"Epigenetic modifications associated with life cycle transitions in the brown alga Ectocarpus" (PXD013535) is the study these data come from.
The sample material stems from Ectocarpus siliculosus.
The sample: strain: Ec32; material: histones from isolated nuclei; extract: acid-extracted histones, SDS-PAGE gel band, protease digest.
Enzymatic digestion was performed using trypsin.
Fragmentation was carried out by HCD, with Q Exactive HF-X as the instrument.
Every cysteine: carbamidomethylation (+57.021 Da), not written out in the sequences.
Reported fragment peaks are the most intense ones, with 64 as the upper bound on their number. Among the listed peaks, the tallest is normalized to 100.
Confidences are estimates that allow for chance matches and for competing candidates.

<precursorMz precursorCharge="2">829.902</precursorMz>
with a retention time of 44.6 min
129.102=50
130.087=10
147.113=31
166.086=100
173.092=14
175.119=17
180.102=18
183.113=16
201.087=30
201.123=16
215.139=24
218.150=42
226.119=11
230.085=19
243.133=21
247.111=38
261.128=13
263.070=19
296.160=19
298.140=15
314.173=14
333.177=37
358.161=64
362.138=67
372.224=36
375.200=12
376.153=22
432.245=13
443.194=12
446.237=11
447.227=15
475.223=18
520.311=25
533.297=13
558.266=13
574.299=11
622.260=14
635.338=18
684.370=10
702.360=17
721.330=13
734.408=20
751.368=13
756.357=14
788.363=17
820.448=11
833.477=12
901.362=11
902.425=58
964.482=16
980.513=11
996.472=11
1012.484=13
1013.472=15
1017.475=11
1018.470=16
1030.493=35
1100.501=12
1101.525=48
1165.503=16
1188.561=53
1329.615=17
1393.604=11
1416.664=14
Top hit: IEDLSAQAQ(deam)QQAAER [fairly high, 90%]; or IEDLSAQAQQ(deam)QAAER [very low, 5%]
PTMs: deamidation on Q9 | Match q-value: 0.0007 | Source protein: NAC-A/B domain-containing protein (Esi_0282_0008, D7FUX7) | Species: Ectocarpus siliculosus | Residues the ladder does not order: I1-E2, A8-Q9, A13-E14
Fragment annotation for the leading candidate:
- y1 +R, 175.119
- y3 +AE, 375.200
- y4 +A, 446.237
- y5 +Q, 574.299
- y6 +Q, 702.360
- y8 +AQ(deam), 902.425
- y9 +Q, 1030.493
- y10 +A, 1101.525
- y11 +S, 1188.561
- y13 +DL, 1416.664
- b2 +IE, 243.133
- b3 +D, 358.161
- b5 +LS, 558.266
- y9-H2O, 1012.484
- y9-NH3, 1013.472
- a2, 215.139